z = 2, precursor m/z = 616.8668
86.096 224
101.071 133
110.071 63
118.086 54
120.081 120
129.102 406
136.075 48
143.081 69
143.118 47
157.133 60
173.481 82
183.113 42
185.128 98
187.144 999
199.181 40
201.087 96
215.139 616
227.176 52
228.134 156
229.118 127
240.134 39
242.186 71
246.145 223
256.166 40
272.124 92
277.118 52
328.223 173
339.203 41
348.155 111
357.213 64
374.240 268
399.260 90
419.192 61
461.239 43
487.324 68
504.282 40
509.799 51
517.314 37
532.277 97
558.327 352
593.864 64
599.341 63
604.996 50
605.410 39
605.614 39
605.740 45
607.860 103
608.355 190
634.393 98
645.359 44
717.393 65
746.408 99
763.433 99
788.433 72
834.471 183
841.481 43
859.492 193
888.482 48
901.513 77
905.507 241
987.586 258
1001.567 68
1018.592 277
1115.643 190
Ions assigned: immonium L/I at 86.10, immonium Q at 101.07, y1 at 118.09, immonium F at 120.08, AA internal at 143.08, LA-28 internal at 157.13, LA internal at 185.13, a2 at 187.14, LL-28 internal at 199.18, AE internal at 201.09, b2 at 215.14, LL internal at 227.18, y2-18 at 228.13, y2-17 at 229.12, LK internal at 242.19, y2 at 246.15, LAA internal at 256.17, AAE internal at 272.12, EF internal at 277.12, b3 at 328.22, AEF internal at 348.16, y3-17 at 357.21, y3 at 374.24, b4 at 399.26, AAEF internal at 419.19, AEFL internal at 461.24, y4 at 487.32, y9(2+) at 509.80, FLKQ internal at 517.31, b10(2+) at 558.33, b6 at 599.34, precursor-18(2+) at 607.86, precursor-17(2+) at 608.36, y5 at 634.39, b7 at 746.41, y6 at 763.43, y7 at 834.47, b8-18 at 841.48, b8 at 859.49, y8-17 at 888.48, y8 at 905.51, b9 at 987.59, y9-17 at 1001.57, y9 at 1018.59, b10 at 1115.64
Peptide call: TLLAAEFLKQV (secure)
Modified residues: none; Monoisotopic mass: 1231.7176 Da; Matched intensity: 83%; Bond coverage: 9 of 10; Protein: T-complex protein 1 subunit eta (CCT7, Q99832); Position in protein: 98-108; Precursor neutral mass: 1231.719 Da

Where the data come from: The analysed material came from Homo sapiens. Conditions of this sample: run type: fraction series; strain: SK-N-MC expressing HLA-A*02:01; material: cells; health: Ewing sarcoma; treatment: interferon gamma; dose: 100 IU/mL; time: 24 h; extract: HLA class I peptides (bb7.2 immunoprecipitation); fraction: 9. Sample preparation did not include digestion with a protease. Instrument and fragmentation method: Orbitrap Fusion, HCD.